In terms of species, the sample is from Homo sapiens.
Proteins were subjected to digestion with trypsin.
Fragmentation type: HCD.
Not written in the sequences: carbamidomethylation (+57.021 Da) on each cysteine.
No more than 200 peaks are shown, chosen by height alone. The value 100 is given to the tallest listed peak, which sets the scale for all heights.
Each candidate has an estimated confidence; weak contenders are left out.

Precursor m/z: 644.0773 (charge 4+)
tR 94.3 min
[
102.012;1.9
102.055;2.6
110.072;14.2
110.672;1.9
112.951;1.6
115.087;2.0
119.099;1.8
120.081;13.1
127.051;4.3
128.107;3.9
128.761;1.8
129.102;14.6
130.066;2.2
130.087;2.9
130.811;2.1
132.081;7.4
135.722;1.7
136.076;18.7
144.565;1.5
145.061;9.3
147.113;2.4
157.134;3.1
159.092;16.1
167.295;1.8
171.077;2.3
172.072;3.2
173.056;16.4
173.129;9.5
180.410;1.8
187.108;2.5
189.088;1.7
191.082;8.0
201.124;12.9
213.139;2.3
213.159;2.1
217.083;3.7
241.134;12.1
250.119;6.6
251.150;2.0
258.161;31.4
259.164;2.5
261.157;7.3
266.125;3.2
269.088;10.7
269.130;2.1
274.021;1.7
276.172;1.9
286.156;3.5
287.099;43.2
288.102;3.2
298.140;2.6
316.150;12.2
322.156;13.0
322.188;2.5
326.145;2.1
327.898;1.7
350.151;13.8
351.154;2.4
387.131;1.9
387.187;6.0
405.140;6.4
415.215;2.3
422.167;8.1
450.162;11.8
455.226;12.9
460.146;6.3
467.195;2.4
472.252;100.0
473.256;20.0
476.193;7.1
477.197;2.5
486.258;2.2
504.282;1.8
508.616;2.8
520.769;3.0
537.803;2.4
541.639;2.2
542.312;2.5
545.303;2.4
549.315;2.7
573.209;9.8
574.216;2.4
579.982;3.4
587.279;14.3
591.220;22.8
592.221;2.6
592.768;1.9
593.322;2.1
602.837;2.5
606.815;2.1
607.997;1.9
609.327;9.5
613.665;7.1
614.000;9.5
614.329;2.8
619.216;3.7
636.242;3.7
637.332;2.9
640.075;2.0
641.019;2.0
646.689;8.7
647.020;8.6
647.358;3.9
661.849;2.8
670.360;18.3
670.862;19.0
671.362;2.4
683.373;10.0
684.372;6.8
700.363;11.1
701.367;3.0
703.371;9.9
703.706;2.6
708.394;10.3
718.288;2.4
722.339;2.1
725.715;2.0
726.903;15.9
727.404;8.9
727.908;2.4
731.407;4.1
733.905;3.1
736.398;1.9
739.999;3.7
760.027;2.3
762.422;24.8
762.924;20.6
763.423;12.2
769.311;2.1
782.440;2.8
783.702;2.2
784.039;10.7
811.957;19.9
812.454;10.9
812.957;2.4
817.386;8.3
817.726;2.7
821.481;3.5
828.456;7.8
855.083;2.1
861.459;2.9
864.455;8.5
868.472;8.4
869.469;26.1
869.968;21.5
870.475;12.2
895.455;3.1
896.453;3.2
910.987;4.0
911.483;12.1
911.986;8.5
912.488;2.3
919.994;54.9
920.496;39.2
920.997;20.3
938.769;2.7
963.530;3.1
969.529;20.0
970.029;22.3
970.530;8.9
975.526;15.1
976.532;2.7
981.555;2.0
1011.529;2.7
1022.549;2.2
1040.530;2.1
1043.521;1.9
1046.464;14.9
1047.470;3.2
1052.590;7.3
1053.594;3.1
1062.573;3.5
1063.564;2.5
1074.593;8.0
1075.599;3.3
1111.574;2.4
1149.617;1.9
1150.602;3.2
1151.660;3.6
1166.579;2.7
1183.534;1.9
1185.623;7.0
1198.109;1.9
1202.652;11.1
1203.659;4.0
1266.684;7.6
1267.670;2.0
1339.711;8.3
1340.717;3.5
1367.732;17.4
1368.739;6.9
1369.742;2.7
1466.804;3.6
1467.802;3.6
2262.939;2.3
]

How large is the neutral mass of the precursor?
The neutral mass is 2572.280 Da, from (m/z − 1.00728) × 4.

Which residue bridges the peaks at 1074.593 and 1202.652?
The step is 128.059; glutamine (Q) has residue mass 128.059 and matches it.

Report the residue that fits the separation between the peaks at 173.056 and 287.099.
Observed 114.043, residue mass 114.043, matched to asparagine (N).

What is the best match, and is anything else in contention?
DGNYWVTDVALHQVFKLDPNNK [0.99]

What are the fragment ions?
147.113 is y1 +K; 261.157 is y2 +N; 472.252 is y4 +PN; 587.279 is y5 +D; 700.363 is y6 +L; 828.456 is y7 +K; 975.526 is y8 +F; 1074.593 is y9 +V; 537.803 is y9^2; 1202.652 is y10 +Q; 1339.711 is y11 +H; 670.360 is y11^2; 726.903 is y12^2 +L; 762.422 is y13^2 +A; 508.616 is y13^3; 811.957 is y14^2 +V; 541.639 is y14^3; 869.469 is y15^2 +D; 579.982 is y15^3; 919.994 is y16^2 +T; 613.665 is y16^3; 969.529 is y17^2 +V; 646.689 is y17^3; 1062.573 is y18^2 +W; 173.056 is b2 +DG; 287.099 is b3 +N; 450.162 is b4 +Y; 636.242 is b5 +W; 129.102 is y1-H2O; 130.087 is y1-NH3; 455.226 is y4-NH3; 1185.623 is y10-NH3; 593.322 is y10-NH3^2; 661.849 is y11-NH3^2; 910.987 is y16-H2O^2; 911.483 is y16-NH3^2; 269.088 is b3-H2O; 619.216 is b5-NH3; 718.288 is b6-NH3; 145.061 is a2; 422.167 is a4; 172.072 is internal-GN; 173.129 is internal-VT-CO; 189.088 is internal-TD-CO; 201.124 is internal-VT; 217.083 is internal-TD; 251.150 is internal-LH; 258.161 is internal-WV-CO; 266.125 is internal-HQ; 276.172 is internal-FK; 286.156 is internal-WV; 298.140 is internal-VTD-H2O; 316.150 is internal-VTD; 322.156 is internal-YW-CO; 322.188 is internal-ALH; 326.145 is internal-PNN; 350.151 is internal-YW; 387.187 is internal-TDVA; 504.282 is internal-FKLD; 110.072 is imm H; 120.081 is imm F; 136.076 is imm Y; 159.092 is imm W; 259.164 is internal-WV-CO+i; 288.102 is b3+i; 351.154 is internal-YW+i; 473.256 is y4+i; 614.000 is y16^3+i; 614.329 is y16^3+2i; 647.020 is y17^3+i; 647.358 is y17^3+2i; 670.862 is y11^2+i; 671.362 is y11^2+2i; 701.367 is y6+i; 727.404 is y12^2+i; 727.908 is y12^2+2i; 762.924 is y13^2+i; 763.423 is y13^2+2i; 812.454 is y14^2+i; 812.957 is y14^2+2i; 869.968 is y15^2+i; 870.475 is y15^2+2i; 911.986 is y16-NH3^2+i; 912.488 is y16-NH3^2+2i; 920.496 is y16^2+i; 920.997 is y16^2+2i; 970.029 is y17^2+i; 970.530 is y17^2+2i; 976.532 is y8+i; 1075.599 is y9+i; 1203.659 is y10+i; 1340.717 is y11+i

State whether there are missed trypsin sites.
1; cleavage was missed after K16.

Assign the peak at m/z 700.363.
The peak at m/z 700.363 is y6: the last 6 residues (LDPNNK), charge 1+.